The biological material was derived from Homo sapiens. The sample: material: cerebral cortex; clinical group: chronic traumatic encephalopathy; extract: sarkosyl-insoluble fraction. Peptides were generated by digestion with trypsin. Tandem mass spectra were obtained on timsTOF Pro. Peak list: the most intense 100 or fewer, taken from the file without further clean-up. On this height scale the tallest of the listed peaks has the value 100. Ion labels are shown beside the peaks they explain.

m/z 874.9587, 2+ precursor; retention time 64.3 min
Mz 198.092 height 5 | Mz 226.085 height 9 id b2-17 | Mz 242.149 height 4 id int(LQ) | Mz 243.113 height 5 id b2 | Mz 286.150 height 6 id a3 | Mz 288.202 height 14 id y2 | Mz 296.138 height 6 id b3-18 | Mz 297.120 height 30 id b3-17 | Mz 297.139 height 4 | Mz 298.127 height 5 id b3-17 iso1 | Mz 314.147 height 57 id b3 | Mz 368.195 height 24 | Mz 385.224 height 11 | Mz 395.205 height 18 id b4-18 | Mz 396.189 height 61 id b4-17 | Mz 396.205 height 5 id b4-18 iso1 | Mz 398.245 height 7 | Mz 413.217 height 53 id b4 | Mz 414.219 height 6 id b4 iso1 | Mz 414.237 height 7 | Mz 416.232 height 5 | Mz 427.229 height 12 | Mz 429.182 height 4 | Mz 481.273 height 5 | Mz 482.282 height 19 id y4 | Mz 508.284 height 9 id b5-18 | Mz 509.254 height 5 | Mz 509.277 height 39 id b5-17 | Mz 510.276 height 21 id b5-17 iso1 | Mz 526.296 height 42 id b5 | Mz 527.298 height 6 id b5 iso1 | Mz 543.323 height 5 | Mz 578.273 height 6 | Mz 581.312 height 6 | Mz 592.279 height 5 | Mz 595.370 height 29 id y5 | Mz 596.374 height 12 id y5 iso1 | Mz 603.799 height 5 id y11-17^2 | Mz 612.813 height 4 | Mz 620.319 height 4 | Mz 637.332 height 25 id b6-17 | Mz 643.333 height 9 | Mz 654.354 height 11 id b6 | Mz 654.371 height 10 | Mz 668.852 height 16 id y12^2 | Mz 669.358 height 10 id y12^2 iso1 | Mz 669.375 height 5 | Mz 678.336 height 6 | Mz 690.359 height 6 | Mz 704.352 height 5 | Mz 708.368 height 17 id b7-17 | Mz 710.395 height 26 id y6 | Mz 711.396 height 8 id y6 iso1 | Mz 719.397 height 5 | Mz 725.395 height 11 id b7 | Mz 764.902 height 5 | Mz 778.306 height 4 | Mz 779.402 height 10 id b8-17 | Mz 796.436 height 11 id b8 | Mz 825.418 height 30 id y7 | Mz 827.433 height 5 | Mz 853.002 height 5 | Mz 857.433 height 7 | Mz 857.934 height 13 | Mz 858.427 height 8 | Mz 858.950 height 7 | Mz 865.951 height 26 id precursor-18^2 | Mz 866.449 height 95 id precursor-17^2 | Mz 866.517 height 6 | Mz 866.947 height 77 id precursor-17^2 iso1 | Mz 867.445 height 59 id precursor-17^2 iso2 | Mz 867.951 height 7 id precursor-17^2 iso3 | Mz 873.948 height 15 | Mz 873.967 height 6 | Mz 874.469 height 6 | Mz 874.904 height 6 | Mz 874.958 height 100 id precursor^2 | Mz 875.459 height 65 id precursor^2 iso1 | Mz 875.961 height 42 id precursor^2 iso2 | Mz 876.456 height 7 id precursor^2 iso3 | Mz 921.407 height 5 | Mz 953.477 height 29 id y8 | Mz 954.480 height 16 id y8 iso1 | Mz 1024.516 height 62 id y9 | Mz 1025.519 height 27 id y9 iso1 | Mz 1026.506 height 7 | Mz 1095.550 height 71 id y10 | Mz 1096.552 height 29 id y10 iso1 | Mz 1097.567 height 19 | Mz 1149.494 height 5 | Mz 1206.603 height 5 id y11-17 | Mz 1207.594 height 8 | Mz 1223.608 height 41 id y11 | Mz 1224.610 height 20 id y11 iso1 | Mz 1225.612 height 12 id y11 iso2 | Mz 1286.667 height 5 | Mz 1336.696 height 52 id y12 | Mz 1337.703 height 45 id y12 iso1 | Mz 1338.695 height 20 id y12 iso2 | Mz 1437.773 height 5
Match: QNAVLQAAQDDLGHLR (firm)
Mods: none
Molecular formula: C73H121N25O25
Theoretical neutral mass: 1747.8965 Da
Precursor mass error: +3.6 ppm
Bond coverage: 12 of 15
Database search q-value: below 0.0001
Protein: Rab GTPase-binding effector protein 1 (RABEP1, Q15276)
Species: Homo sapiens
Precursor neutral mass: 1747.903 Da
Residues the ladder does not order: Q1-N2, G13-H14, L15-R16